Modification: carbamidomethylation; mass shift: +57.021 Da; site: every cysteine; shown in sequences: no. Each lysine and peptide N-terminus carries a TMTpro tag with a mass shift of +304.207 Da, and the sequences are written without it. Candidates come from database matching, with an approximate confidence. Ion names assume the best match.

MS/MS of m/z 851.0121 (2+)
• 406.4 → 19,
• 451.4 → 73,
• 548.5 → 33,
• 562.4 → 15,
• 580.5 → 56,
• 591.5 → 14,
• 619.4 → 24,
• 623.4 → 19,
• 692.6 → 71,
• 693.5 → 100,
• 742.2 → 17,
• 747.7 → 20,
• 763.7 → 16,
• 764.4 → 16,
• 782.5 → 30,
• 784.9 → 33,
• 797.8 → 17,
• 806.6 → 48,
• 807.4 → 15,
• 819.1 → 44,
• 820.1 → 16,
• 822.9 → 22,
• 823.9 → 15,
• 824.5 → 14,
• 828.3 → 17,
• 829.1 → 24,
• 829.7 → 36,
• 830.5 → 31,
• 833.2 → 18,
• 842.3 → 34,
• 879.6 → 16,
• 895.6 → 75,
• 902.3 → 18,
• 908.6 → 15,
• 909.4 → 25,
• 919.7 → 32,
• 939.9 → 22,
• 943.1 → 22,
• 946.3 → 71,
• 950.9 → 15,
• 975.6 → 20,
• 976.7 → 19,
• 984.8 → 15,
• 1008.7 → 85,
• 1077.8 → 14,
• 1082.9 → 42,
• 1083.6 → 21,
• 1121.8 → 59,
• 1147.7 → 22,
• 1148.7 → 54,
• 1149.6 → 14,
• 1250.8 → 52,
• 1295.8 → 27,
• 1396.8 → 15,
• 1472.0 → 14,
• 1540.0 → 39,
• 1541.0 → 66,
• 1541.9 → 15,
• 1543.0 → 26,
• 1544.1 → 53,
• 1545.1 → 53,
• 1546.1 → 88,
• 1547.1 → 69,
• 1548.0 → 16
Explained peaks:
693.5  y3
1008.7  b6
895.6  b5
451.4  y1
1121.8  b7
580.5  y2
1250.8  b8
806.6  y4
1082.9  y6
842.3  parent-18^2
919.7  y5
782.5  b4
619.4  b3
807.4  y4+i
562.4  y2-18
591.5  a3
Putative IDs:
1. GQEYLILEK, probability 95%
Elemental formula: C66[13C]14H131N13[15N]4O22
Share of listed intensity explained: 36%
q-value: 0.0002
Source protein: Tyrosine-protein kinase Tec (TEC, P42680)
Residues: 203-211
Organism: Homo sapiens
Measured neutral mass: 1700.010 Da
Order taken from the database: G1-E3

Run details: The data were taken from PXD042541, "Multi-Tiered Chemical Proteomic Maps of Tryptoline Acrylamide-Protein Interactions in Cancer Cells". The sample comes from Homo sapiens. Human cancer cells treated with alkynylated stereoprobes; labelled proteins enriched and analysed by multiplexed chemoproteomic LC-MS/MS on Orbitrap Fusion/Eclipse. Protein cleavage by trypsin. Ion dissociation was performed by CID. MS2 resolution: low (0.5 m/z tolerance).